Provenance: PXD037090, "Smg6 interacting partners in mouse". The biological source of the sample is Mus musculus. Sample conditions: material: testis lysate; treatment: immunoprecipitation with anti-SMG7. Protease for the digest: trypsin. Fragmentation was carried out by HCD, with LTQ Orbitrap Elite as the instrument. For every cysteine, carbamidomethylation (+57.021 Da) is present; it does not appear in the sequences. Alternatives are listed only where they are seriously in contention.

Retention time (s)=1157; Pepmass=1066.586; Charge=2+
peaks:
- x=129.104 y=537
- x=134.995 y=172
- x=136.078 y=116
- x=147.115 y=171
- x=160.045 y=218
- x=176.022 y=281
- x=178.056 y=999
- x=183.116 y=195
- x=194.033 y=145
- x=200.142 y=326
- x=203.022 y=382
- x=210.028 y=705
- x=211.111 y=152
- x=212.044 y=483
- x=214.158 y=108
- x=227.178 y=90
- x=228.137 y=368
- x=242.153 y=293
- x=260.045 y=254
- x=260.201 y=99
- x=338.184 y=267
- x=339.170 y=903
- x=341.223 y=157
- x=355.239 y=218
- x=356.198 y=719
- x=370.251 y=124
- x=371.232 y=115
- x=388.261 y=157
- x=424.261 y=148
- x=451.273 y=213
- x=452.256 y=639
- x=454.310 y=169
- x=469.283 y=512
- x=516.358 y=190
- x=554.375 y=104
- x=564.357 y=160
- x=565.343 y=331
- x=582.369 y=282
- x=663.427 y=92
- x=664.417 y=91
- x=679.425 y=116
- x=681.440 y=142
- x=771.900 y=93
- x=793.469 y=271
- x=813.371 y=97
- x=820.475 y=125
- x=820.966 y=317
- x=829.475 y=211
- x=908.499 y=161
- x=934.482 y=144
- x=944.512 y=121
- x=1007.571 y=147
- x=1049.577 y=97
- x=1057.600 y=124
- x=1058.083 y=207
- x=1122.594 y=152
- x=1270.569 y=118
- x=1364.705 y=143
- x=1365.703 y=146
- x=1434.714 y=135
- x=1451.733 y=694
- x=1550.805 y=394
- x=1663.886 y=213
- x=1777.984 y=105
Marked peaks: y1 +K = 147.12 | y2 +I = 260.20 | y3 +Q = 388.26 | y4 +K = 516.36 | y5 +Y = 679.43 | y6 +N = 793.47 | y7 +D = 908.50 | y8 +V = 1007.57 | y9 +D = 1122.59 | y11 +NQ = 1364.71 | y12 +S = 1451.73 | y13 +V = 1550.81 | y14 +L = 1663.89 | b2 +QV = 228.14 | b3 +Q = 356.20 | b4 +L = 469.28 | b5 +L = 582.37 | b6 +V = 681.44 | y1-H2O = 129.10 | y3-H2O = 370.25 | y3-NH3 = 371.23 | y12-NH3 = 1434.71 | y16-NH3^2 = 944.51 | b2-NH3 = 211.11 | b3-H2O = 338.18 | b3-NH3 = 339.17 | b4-H2O = 451.27 | b4-NH3 = 452.26 | b5-H2O = 564.36 | b5-NH3 = 565.34 | b6-H2O = 663.43 | b6-NH3 = 664.42 | a2 = 200.14 | a5 = 554.38 | precursor-NH3^2 = 1058.08 | QL-CO internal = 214.16 | LL internal = 227.18 | QL internal = 242.15 | VQL internal = 341.22 | QLL internal = 355.24 | VQLL internal = 454.31 | Y immonium = 136.08 | y11 13C = 1365.70
Putative peptide: QVQLLVSNQDVDNYKQIK (0.90)
PTMs: none
Calculated monoisotopic mass: 2131.1273 Da
Backbone bonds with an ion: 15 of 17
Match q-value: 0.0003
Organism: Mus musculus
Measured neutral mass: 2131.157 Da
Order not shown by the fragments: Q1-V2, N8-Q9